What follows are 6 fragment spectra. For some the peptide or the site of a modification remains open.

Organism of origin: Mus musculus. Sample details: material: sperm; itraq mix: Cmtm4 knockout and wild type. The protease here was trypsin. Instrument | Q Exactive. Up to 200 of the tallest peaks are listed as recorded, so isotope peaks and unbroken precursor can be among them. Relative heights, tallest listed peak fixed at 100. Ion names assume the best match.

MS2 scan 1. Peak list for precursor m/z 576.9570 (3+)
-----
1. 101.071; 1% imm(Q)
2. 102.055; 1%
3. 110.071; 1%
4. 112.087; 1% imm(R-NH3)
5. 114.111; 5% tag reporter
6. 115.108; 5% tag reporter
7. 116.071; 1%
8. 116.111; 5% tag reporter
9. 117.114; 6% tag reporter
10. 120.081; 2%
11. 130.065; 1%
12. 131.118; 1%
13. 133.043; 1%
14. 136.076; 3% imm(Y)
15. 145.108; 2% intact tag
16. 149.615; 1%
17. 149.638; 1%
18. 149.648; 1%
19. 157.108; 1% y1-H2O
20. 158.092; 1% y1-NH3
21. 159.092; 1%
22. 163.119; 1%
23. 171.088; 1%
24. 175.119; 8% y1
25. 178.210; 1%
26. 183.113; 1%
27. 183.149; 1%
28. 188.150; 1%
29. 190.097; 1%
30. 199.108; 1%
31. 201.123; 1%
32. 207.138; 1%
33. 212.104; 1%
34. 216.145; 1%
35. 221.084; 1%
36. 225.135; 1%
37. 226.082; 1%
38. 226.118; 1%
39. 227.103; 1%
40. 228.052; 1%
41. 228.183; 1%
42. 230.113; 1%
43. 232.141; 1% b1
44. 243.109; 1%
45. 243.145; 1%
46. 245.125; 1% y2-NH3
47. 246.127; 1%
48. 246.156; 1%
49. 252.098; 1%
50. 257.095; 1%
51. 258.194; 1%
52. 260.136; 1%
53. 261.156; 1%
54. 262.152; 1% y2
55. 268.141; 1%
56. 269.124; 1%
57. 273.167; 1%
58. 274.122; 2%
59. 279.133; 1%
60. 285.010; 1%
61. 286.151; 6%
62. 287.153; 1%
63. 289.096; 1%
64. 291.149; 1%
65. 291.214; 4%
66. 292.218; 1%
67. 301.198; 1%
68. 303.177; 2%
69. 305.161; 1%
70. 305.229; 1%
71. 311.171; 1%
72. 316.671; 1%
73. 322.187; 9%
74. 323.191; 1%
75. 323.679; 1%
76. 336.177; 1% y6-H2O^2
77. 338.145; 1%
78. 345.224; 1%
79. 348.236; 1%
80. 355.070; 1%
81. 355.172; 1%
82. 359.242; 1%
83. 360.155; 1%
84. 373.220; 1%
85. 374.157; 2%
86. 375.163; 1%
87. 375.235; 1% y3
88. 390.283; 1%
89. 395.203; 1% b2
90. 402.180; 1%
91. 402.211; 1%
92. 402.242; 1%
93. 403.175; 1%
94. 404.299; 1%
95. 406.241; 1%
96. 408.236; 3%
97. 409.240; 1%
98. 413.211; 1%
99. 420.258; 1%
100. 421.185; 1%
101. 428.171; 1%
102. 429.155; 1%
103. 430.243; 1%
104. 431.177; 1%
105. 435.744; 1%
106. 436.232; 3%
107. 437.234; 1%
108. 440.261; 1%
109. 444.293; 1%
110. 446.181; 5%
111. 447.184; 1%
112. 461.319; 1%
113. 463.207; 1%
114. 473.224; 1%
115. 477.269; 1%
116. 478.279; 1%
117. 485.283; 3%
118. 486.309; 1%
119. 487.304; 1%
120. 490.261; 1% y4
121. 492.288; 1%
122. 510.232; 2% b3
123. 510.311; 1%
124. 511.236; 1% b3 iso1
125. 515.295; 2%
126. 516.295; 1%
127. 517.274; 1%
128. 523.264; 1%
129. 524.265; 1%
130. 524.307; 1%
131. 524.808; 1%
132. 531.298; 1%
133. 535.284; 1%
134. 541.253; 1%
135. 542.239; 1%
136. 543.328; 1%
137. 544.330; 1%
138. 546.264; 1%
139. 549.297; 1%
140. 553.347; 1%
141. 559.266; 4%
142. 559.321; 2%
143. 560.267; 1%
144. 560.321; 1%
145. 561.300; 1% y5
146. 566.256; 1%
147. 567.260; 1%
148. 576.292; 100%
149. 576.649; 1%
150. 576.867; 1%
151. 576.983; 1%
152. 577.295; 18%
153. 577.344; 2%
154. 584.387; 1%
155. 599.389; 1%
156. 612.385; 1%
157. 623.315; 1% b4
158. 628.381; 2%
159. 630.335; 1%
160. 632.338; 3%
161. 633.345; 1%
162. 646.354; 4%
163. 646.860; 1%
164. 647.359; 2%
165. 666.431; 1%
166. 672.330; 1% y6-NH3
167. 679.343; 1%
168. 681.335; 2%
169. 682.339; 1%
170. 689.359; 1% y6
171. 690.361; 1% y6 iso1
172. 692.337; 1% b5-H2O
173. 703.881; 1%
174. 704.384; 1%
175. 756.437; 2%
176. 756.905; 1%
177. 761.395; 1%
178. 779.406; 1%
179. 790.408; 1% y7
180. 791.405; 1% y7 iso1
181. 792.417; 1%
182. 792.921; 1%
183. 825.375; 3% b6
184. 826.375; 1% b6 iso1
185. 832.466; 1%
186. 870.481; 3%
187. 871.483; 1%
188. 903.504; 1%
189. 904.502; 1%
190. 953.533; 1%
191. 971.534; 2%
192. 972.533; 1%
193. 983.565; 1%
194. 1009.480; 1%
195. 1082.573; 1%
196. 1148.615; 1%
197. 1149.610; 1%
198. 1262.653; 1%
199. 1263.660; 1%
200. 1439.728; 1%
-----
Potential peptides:
1. [iTRAQ4plex]-SYDLSDITQADLSR via the M+1 peak 99%

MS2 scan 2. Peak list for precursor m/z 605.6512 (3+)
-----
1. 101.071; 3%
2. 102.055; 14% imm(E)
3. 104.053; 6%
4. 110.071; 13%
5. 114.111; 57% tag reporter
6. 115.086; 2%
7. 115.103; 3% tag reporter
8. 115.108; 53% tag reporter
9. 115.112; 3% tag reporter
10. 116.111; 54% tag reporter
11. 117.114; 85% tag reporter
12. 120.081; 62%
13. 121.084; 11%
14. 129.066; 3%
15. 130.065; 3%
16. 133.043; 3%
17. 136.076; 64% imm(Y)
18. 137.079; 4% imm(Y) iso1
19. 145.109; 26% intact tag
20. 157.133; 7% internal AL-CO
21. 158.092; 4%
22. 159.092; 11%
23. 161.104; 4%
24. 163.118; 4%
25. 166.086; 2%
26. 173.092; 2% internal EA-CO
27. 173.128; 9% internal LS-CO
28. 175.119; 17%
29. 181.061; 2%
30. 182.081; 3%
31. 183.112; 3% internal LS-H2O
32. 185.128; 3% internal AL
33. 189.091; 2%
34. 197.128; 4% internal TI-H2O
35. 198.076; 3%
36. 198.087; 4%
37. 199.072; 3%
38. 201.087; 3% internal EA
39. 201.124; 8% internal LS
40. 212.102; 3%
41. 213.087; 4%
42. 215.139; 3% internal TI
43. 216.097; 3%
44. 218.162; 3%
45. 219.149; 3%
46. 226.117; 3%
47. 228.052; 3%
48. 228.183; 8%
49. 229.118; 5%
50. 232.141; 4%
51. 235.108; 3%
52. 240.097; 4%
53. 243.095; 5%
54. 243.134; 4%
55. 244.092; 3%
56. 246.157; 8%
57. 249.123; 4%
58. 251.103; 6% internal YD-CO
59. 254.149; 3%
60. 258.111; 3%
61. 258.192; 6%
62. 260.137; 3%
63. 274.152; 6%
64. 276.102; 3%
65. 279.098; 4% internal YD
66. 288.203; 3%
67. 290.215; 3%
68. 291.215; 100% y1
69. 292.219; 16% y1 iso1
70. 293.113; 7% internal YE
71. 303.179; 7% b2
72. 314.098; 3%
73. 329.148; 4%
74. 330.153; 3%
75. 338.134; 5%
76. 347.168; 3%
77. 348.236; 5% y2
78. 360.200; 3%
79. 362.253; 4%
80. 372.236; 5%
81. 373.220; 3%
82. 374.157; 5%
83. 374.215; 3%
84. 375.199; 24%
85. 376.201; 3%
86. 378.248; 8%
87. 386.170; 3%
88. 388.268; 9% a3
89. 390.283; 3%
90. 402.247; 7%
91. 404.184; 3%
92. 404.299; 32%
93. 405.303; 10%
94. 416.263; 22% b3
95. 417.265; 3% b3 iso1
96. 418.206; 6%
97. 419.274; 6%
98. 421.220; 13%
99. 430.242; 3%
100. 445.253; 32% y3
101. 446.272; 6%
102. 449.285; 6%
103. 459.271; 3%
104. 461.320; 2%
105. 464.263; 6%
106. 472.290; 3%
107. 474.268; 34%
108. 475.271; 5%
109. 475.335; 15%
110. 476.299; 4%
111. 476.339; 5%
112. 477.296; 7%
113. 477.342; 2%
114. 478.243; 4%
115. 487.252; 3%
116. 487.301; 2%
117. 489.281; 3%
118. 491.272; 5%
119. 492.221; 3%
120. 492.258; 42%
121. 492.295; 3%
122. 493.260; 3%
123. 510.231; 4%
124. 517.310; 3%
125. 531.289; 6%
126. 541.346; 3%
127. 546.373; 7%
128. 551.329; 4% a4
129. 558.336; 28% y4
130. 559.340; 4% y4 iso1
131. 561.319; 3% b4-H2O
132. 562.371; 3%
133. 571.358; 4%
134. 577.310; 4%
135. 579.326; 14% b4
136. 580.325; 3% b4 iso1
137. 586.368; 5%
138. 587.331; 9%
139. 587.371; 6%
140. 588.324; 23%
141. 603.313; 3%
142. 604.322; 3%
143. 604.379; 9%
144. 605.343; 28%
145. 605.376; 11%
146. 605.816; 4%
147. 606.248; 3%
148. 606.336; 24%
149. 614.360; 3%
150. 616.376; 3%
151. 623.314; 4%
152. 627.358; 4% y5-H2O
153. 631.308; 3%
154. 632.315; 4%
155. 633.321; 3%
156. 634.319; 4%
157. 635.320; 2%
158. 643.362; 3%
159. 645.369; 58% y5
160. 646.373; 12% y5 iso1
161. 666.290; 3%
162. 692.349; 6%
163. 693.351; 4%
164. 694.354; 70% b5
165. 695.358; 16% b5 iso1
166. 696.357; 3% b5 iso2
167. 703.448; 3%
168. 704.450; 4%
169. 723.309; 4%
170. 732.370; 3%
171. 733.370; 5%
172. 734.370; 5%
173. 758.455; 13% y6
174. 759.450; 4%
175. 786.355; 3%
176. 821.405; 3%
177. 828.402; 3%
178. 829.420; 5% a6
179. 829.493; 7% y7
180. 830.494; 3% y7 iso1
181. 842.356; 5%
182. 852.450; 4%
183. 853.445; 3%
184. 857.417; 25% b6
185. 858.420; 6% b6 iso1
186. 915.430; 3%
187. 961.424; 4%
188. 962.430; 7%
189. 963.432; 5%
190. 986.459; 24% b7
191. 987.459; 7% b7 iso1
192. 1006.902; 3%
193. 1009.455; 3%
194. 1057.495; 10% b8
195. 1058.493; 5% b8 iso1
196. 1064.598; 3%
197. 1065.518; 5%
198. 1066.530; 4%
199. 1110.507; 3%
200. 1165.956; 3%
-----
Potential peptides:
1. [iTRAQ4plex]-GTIYDYEALSLN[Ammonia-loss]GK[iTRAQ4plex] 75%

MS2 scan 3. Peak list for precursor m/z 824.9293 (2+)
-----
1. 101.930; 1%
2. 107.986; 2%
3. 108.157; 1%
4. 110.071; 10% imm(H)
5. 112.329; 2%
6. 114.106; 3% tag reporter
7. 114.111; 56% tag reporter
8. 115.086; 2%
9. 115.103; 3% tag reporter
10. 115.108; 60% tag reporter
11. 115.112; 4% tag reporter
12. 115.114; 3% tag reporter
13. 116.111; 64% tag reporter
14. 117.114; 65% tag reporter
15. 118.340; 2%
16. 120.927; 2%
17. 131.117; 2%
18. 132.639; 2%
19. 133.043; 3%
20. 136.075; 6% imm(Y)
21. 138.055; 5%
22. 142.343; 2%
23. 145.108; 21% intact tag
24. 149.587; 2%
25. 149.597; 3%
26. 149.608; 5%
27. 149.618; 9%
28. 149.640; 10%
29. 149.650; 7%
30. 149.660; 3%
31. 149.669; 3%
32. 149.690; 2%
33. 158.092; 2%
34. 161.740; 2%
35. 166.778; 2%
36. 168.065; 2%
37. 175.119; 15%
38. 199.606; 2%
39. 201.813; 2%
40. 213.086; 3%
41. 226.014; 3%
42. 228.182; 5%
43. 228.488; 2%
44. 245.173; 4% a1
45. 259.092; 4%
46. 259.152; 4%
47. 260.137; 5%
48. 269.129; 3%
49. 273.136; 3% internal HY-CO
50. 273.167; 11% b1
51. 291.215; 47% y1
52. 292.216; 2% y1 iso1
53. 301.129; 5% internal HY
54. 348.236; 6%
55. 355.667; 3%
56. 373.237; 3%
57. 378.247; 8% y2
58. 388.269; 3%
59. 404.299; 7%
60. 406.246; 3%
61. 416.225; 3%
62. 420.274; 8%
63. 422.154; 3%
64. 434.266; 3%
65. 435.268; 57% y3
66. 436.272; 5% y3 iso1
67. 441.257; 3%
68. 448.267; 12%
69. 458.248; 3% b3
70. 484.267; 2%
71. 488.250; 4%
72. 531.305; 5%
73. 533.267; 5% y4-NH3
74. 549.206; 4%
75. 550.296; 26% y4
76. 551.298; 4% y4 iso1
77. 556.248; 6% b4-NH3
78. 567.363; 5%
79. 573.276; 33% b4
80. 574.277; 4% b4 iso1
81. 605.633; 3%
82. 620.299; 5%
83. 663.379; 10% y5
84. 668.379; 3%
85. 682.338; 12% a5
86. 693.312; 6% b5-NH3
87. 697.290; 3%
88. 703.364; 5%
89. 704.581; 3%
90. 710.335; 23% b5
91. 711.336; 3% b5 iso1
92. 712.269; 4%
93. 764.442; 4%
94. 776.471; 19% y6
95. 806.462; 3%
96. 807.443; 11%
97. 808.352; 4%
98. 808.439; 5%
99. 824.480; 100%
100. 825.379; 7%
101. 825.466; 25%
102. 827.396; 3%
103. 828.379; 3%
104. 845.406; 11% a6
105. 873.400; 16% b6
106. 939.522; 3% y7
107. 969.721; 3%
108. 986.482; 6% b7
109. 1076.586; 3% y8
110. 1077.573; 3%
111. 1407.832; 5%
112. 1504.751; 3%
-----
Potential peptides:
1. [iTRAQ4plex]-QQGDHYILN[Deamidated]GSK[iTRAQ4plex] 99%

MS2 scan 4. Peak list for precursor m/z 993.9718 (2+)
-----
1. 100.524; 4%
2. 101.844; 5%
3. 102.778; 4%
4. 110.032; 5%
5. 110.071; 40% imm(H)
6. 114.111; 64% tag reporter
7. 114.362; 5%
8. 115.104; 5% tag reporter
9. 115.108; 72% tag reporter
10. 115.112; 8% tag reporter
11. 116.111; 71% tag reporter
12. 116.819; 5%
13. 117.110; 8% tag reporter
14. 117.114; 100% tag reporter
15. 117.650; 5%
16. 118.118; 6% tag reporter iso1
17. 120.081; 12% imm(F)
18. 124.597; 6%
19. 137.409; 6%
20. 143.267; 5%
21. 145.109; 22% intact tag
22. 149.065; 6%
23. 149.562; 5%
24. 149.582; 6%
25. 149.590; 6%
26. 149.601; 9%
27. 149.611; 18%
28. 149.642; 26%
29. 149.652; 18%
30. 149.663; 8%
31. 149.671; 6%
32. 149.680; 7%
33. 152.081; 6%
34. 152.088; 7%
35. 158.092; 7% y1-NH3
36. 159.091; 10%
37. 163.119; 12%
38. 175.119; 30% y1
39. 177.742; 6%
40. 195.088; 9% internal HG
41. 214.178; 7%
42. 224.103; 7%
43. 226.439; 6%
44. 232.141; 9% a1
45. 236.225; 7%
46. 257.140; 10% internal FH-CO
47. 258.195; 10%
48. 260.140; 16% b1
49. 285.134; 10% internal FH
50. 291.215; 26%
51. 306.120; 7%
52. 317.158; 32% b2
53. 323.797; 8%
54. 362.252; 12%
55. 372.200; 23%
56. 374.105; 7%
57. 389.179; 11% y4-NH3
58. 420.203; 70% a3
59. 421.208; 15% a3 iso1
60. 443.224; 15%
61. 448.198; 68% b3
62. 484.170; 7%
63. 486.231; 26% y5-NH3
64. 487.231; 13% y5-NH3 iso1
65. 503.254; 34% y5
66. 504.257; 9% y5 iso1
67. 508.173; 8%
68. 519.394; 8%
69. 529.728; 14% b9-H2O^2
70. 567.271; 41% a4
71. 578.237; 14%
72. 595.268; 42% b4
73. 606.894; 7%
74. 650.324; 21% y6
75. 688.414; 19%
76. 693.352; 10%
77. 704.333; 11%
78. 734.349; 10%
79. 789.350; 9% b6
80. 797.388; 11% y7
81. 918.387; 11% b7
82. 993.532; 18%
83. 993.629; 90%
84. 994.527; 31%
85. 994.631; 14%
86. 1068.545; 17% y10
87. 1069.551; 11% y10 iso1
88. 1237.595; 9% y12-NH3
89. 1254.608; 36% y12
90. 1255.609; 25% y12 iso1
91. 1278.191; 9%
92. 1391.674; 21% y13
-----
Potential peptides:
1. [iTRAQ4plex]-DGMFHGEGTLFFPSGSR via the M+1 peak 99%

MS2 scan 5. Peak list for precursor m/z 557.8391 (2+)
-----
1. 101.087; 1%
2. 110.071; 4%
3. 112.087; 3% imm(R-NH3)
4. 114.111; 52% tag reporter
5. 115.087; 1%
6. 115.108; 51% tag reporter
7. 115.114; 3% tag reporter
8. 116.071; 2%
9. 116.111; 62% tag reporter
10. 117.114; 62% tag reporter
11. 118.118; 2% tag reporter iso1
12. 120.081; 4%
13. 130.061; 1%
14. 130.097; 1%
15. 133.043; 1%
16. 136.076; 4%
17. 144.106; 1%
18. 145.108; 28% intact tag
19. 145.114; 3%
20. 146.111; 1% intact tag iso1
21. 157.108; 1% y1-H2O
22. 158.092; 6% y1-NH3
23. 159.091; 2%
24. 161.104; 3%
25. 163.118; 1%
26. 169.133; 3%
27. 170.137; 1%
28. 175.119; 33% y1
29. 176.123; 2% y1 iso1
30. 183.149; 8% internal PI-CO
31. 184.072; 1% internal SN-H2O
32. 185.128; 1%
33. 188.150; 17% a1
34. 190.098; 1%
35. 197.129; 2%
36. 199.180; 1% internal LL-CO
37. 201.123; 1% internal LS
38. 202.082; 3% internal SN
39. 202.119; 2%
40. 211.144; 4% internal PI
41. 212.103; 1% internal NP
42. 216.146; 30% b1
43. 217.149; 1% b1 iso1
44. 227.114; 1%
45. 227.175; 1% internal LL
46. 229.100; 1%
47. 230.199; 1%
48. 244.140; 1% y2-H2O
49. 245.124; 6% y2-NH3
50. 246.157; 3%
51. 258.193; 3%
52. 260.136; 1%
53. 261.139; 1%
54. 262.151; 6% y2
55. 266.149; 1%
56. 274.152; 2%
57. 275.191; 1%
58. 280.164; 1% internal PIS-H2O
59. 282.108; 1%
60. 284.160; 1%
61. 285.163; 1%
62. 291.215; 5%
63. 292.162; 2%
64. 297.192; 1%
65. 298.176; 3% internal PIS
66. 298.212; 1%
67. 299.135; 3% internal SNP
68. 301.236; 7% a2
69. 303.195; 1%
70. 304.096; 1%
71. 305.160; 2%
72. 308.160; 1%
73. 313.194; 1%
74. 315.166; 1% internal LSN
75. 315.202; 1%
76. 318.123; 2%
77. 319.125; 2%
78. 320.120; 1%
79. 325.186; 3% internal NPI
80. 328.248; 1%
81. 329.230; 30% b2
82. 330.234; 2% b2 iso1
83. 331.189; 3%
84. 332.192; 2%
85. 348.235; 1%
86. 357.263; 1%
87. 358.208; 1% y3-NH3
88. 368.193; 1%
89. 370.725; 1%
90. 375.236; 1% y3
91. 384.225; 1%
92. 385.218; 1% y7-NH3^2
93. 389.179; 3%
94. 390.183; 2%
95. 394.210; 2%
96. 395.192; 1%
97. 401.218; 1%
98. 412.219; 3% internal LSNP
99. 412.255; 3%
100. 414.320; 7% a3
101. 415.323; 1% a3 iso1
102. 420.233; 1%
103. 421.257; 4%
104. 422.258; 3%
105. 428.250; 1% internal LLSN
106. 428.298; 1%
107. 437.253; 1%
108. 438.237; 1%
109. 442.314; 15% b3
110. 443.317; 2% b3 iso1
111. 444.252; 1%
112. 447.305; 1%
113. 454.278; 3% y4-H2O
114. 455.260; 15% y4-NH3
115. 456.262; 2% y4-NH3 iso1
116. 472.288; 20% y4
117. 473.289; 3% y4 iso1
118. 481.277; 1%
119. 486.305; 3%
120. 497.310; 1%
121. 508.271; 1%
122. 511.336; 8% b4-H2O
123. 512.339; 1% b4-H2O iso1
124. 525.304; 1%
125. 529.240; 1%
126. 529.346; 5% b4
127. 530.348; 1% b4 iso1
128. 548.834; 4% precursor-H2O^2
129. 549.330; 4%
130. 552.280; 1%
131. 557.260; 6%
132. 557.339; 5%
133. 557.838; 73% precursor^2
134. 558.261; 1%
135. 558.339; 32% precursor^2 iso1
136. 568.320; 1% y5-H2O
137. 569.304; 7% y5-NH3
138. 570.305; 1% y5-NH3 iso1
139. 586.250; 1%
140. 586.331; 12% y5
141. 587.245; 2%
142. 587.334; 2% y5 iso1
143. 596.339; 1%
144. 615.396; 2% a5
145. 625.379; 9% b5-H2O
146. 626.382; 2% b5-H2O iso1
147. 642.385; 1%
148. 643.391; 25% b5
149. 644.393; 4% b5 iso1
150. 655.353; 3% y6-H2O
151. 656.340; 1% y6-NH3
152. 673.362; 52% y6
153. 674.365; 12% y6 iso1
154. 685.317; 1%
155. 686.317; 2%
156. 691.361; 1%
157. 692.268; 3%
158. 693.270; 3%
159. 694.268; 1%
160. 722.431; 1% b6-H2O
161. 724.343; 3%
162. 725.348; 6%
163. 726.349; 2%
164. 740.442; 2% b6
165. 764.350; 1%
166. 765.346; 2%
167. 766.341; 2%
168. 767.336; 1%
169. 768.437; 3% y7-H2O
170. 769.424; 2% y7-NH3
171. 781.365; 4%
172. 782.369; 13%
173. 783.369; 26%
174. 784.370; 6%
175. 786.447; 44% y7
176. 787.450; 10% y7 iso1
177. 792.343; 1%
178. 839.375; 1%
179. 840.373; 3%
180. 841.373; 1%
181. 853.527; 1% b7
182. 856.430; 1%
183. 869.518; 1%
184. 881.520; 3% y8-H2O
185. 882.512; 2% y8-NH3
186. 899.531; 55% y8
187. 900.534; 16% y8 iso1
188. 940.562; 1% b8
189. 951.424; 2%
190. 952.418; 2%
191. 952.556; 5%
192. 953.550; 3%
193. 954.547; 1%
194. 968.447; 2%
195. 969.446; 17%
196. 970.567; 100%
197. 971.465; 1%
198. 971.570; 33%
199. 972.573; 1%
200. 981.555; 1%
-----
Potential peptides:
1. [iTRAQ4plex]-ALLSNPISR 99%

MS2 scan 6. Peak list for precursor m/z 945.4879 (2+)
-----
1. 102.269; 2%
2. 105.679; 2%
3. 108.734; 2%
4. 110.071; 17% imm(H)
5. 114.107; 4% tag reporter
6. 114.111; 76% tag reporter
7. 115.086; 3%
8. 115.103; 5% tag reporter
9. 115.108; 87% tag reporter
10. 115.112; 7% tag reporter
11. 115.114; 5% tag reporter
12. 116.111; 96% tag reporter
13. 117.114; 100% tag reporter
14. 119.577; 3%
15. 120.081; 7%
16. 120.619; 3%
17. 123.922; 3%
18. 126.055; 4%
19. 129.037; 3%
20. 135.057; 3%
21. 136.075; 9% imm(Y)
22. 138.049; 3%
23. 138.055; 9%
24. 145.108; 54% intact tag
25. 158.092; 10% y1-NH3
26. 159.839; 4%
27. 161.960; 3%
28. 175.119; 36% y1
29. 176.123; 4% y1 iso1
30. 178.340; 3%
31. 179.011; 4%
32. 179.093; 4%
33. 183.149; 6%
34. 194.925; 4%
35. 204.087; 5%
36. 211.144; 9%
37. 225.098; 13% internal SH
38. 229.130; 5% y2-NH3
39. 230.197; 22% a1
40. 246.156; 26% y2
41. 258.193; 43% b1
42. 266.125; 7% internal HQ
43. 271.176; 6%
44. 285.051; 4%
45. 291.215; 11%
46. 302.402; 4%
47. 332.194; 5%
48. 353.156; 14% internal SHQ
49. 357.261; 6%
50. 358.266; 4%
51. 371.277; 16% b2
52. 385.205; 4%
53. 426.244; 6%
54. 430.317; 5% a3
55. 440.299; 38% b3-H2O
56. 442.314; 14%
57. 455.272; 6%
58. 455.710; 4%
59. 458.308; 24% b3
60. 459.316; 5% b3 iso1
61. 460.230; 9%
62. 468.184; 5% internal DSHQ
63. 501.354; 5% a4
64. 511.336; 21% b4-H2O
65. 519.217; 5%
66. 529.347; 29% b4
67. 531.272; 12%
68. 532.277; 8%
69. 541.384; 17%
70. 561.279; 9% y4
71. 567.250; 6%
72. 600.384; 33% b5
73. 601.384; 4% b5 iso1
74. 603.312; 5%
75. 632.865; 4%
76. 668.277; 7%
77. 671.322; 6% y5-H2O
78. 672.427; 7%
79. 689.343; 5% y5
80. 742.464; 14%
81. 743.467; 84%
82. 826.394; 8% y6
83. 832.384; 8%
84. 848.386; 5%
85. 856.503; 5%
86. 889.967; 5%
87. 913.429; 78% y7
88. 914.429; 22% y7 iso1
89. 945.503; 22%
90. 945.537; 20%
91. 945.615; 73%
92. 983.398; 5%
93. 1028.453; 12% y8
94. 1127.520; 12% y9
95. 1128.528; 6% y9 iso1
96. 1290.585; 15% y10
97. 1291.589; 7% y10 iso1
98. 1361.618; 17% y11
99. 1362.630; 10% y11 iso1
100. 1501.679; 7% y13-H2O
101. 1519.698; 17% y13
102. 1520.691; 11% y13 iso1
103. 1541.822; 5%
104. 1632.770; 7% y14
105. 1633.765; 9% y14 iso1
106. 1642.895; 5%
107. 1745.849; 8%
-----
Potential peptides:
1. [iTRAQ4plex]-LLSAAYVDSHQWEAR 99%